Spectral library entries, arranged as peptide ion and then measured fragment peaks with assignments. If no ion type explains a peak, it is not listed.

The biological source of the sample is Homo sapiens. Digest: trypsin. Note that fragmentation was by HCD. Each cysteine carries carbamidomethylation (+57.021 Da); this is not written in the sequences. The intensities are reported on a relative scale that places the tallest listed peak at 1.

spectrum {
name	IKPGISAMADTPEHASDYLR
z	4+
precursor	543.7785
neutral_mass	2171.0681
# m/z (Th)	I(rel)	Annotation
687.820	1.00	y(12)^2
594.788	0.76	y(10)^2
724.365	0.54	y(6)
652.302	0.48	y(11)^2
1087.522	0.45	y(9)
861.424	0.43	y(7)
667.417	0.43	b(7)
431.216	0.42	y(7)^2
653.323	0.40	y(5)
753.341	0.37	y(13)^2
451.268	0.35	y(3)
644.304	0.25	y(18)^3
678.816	0.24	y(12)-H2O^2
155.082	0.23	internal PG
268.166	0.20	internal PGI
643.794	0.20	y(11)-NH3^2
643.296	0.20	y(11)-H2O^2
426.236	0.19	internal PGISA
175.120	0.16	y(1)
175.091	0.16	internal AM-CO
242.187	0.16	b(2)
990.470	0.15	y(8)
798.461	0.13	b(8)
355.200	0.12	internal PGIS
832.372	0.12	y(15)^2
585.783	0.12	y(10)-H2O^2
788.864	0.11	y(14)^2
110.072	0.11	H immonium
535.260	0.10	y(9)-H2O^2
203.086	0.10	internal AM
650.392	0.09	b(7)-NH3
744.339	0.09	y(13)-H2O^2
557.280	0.08	internal PGISAM
227.103	0.08	internal PE
187.072	0.08	internal AD
159.077	0.08	internal SA
127.088	0.08	internal PG-CO
199.108	0.07	internal TP
189.088	0.07	internal DT-CO
217.083	0.07	internal DT
486.731	0.07	y(8)-H2O^2
495.739	0.07	y(8)^2
566.296	0.06	y(4)
131.082	0.06	internal SA-CO
364.163	0.06	internal PEH
396.262	0.06	b(4)
596.383	0.06	b(6)
318.113	0.05	internal MAD
823.374	0.05	y(15)-H2O^2
288.119	0.05	internal ADT
917.430	0.05	y(17)^2
687.007	0.04	y(19)^3
290.117	0.04	internal SAM
419.160	0.04	internal MADT
}
Reliability: 0.99

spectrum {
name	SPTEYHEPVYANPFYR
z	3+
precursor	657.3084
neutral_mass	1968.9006
# m/z (Th)	I(rel)	Annotation
136.076	1.00	Y immonium
582.304	0.63	y(4)
110.072	0.50	H immonium
175.119	0.43	y(1)
930.453	0.39	y(7)
169.134	0.35	internal PV-CO
157.097	0.35	a(2)
696.344	0.34	y(5)
1126.562	0.33	y(9)
767.380	0.28	y(6)
120.081	0.27	F immonium
185.092	0.19	b(2)
844.339	0.18	b(7)
267.107	0.18	internal HE
301.129	0.17	internal YH
245.128	0.17	internal PF
217.134	0.10	internal PF-CO
430.171	0.10	internal EYH
197.129	0.09	internal PV
338.180	0.09	y(2)
291.654	0.09	y(4)^2
102.055	0.09	E immonium
485.252	0.08	y(3)
565.274	0.08	y(4)-NH3
227.103	0.07	internal EP
181.096	0.07	internal PT-H2O
249.097	0.06	internal HE-H2O
923.393	0.06	b(8)-H2O
816.349	0.06	a(7)
1029.526	0.05	y(8)
199.107	0.05	internal PT
157.108	0.05	y(1)-H2O
171.114	0.05	internal PT-CO
}
Reliability: 0.99

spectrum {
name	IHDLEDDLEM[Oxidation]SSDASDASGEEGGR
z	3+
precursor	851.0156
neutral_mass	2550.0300
# m/z (Th)	I(rel)	Annotation
762.332	1.00	y(8)
838.355	0.94	b(7)
691.304	0.88	y(7)
964.389	0.85	y(10)
251.150	0.81	b(2)
877.358	0.68	y(9)
366.177	0.66	b(3)
951.435	0.64	b(8)
604.265	0.62	y(6)
289.162	0.57	y(3)
418.205	0.52	y(4)
1080.487	0.41	b(9)
1035.435	0.25	y(11)
110.071	0.24	H immonium
692.299	0.24	b(12)-H2O^2
102.056	0.22	E immonium
235.075	0.21	internal M[Oxidation]S
608.302	0.19	b(5)
175.119	0.19	y(1)
253.092	0.18	internal HD
158.092	0.17	y(1)-NH3
1150.448	0.17	y(12)
277.087	0.14	internal EM[Oxidation]
745.321	0.12	y(8)-NH3
}
Reliability: 0.99

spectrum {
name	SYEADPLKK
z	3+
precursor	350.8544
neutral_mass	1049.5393
# m/z (Th)	I(rel)	Annotation
223.108	1.00	a(2)
136.076	0.39	Y immonium
485.346	0.37	y(4)
129.103	0.35	y(1)-H2O
275.208	0.16	y(2)
183.077	0.11	internal EA-H2O
147.113	0.11	y(1)
265.119	0.10	internal YE-CO
251.103	0.09	b(2)
298.104	0.08	internal EAD-H2O
173.092	0.08	internal EA-CO
130.087	0.08	y(1)-NH3
388.292	0.08	y(3)
183.150	0.07	internal PL-CO
339.240	0.07	internal PLK
242.187	0.06	internal LK
671.410	0.06	y(6)
293.114	0.06	internal YE
211.144	0.05	internal PL
600.372	0.05	y(5)
257.197	0.04	y(2)-H2O
187.072	0.04	internal AD
185.092	0.03	internal DP-CO
800.456	0.02	y(7)
159.077	0.02	internal AD-CO
243.174	0.02	y(4)^2
380.146	0.02	b(3)
201.087	0.02	internal EA
467.335	0.02	y(4)-H2O
326.171	0.02	internal DPL
258.180	0.02	y(2)-NH3
391.725	0.01	y(7)-H2O^2
316.113	0.01	internal EAD
284.124	0.01	internal ADP
370.282	0.01	y(3)-H2O
213.087	0.01	internal DP
}
Reliability: 0.99

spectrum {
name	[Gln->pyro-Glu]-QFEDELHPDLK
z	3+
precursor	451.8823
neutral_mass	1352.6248
# m/z (Th)	I(rel)	Annotation
231.113	1.00	a(2)
260.197	0.70	y(2)
472.277	0.37	y(4)
120.081	0.34	F immonium
259.108	0.18	b(2)
129.102	0.17	y(1)-H2O
147.113	0.11	y(1)
110.072	0.11	H immonium
245.077	0.10	internal ED
242.186	0.09	y(2)-H2O
609.336	0.09	y(5)
495.220	0.08	internal DELH
539.264	0.07	y(9)-H2O^2
251.150	0.07	internal LH
483.748	0.06	y(8)^2
350.146	0.06	internal HPD
463.230	0.05	internal LHPD
227.066	0.05	internal ED-H2O
130.086	0.05	y(1)-NH3
591.325	0.05	y(5)-H2O
722.421	0.04	y(6)
362.179	0.04	internal ELH-H2O
356.109	0.04	internal EDE-H2O
217.082	0.04	internal ED-CO
417.229	0.03	y(7)-H2O^2
213.087	0.03	internal PD
375.224	0.03	y(3)
548.271	0.03	y(9)^2
326.171	0.03	internal PDL
380.192	0.02	internal ELH
388.150	0.02	b(3)
374.120	0.02	internal EDE
454.266	0.02	y(4)-H2O
361.714	0.02	y(6)^2
243.168	0.02	y(2)-NH3
305.171	0.01	y(5)^2
360.156	0.01	a(3)
223.155	0.01	internal LH-CO
503.180	0.01	b(4)
235.119	0.01	internal HP
851.462	0.01	y(7)
}
Reliability: 0.99